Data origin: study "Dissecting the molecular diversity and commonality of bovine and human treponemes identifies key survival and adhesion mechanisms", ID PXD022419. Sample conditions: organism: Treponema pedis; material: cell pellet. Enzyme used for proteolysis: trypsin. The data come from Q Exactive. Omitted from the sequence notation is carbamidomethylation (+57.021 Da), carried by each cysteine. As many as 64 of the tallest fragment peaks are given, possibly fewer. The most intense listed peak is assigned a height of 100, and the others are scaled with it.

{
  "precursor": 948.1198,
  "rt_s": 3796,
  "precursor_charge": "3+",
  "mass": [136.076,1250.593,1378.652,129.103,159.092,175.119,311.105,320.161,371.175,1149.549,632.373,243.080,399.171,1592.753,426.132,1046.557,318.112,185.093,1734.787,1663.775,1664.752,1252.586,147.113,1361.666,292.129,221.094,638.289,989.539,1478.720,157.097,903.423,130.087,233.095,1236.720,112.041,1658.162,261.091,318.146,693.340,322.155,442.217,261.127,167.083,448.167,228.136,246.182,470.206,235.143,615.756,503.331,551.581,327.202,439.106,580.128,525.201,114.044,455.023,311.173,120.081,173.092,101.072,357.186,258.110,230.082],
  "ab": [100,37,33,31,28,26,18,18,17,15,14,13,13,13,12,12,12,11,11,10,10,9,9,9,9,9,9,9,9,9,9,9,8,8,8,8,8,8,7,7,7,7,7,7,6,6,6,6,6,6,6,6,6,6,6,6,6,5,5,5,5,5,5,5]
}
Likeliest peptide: EMGVAVWYTAAADVQTCEIDESLKR [0.99]
PTMs: only the fixed ones | Matched intensity: 57% | Cleavages seen: 12 of 24 | Protein: KaiC-like domain-containing protein (TPE_1537, S5ZN64)
Ions assigned:
ion	m/z
y1	175.119
y4	503.331
y5	632.373
y8	989.539
y9	1149.549
y11	1378.652
y14	1663.775
y16++	903.423
b2	261.091
b3	318.112
b12	1250.593
b15	1592.753
b2-H2O	243.080
b4-H2O	399.171
b5-H2O	470.206
a2	233.095
int(GV-CO)	129.103
int(GV)	157.097
int(TA)	173.092
int(VQ)	228.136
int(AAD)	258.110
int(GVAV)	327.202
immonium Q	101.072
immonium Y	136.076
immonium W	159.092